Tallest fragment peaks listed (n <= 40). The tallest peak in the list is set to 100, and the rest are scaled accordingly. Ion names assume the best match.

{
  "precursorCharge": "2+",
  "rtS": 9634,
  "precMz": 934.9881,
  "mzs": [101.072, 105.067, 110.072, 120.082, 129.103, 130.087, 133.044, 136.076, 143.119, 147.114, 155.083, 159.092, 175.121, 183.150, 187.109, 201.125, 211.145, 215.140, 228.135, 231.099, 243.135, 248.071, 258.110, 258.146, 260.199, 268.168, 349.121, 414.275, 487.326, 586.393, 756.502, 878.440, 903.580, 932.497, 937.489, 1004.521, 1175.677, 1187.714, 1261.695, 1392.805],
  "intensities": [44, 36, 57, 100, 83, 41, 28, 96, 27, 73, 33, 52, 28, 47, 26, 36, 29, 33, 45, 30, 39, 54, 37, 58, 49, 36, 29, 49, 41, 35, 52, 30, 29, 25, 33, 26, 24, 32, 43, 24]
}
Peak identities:
101.072,imm Q
120.082,imm F
129.103,y1-18
130.087,y1-17
133.044,imm C(cam)
147.114,y1
248.071,b2
260.199,y2
349.121,b3
487.326,y4
586.393,y5
756.502,y7
903.580,y8
1187.714,y11
Best match: SC[Carbamidomethyl]TEGFGNLFGIVQVIK (confidence 99%)
Mods: carbamidomethylation on C2
Chemical formula: C84H133N21O25S
Error: +6.1 ppm
Intensity explained: 41%
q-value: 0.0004
Organism: Candida albicans
Measured neutral mass: 1867.962 Da
Residues whose order the peaks leave open: S1-C2, E4-F6, G7-L9, G11-I12, Q14-V15

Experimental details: The sample analysed here came from Candida albicans. Sample details: material: isolated mitochondria; extract: FASP trypsin digest. Peptides were produced with trypsin as the protease. Recorded with HCD fragmentation (instrument: LTQ Orbitrap Elite).